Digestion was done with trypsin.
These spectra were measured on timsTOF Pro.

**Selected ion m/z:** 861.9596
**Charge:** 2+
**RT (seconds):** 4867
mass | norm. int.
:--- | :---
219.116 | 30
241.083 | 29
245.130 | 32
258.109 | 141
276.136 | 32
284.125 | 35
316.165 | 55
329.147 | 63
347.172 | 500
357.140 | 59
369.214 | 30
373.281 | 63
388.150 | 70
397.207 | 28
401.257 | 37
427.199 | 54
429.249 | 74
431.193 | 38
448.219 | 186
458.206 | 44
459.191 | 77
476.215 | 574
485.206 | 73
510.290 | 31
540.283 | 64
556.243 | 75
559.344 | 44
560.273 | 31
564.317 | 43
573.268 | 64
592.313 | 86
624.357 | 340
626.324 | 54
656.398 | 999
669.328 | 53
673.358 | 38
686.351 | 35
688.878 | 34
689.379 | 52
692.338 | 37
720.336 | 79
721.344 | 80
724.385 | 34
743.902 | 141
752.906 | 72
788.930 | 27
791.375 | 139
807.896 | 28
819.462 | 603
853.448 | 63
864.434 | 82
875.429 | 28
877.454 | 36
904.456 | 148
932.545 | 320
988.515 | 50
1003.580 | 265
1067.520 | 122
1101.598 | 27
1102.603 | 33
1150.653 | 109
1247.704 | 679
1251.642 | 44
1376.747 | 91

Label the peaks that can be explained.
y(3)+ = 373.281; y(5)+ = 559.344; y(6)+ = 656.398; y(7)+ = 819.462; y(8)+ = 932.545; y(9)+ = 1003.580; y(10)+ = 1150.653; y(11)+ = 1247.704; y(11)++ = 624.357; y(12)+ = 1376.747; y(12)++ = 688.878; y(13)++ = 752.906; b(3)+ = 347.172; b(4)+ = 476.215; b(5)+ = 573.268; b(6)+ = 720.336; b(7)+ = 791.375; b(8)+ = 904.456; b(9)+ = 1067.520; y(13)-H2O++ = 743.902; b(4)-H2O+ = 458.206; b(4)-NH3+ = 459.191; b(5)-NH3+ = 556.243; a(4)+ = 448.219; a(6)+ = 692.338; precursor-NH3++ = 853.448; int(PF) = 245.130; int(QE) = 258.109; int(PGE) = 284.125; int(PFA) = 316.165; int(AQE) = 329.147; int(PGEI) = 397.207; int(PFAL) = 429.249; int(PGEIL) = 510.290; int(PFALY) = 592.313; y(12)++ isotope = 689.379

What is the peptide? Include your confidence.
FAQEPFALYPGEILK (very high)

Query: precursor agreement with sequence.
We calculate m/z 861.9587, so the error is +1.0 ppm.

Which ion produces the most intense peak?
The peak at m/z 656.398 is assigned to y(6)+, which represents the last 6 residues (PGEILK), charge 1+.

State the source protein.
Major vault protein (QVE165_LOCUS32862, A0A815FT13, Adineta steineri), residues 94 to 108.

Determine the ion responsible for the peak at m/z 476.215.
For m/z 476.215, the assignment is b(4)+: the first 4 residues (FAQE), charge 1+.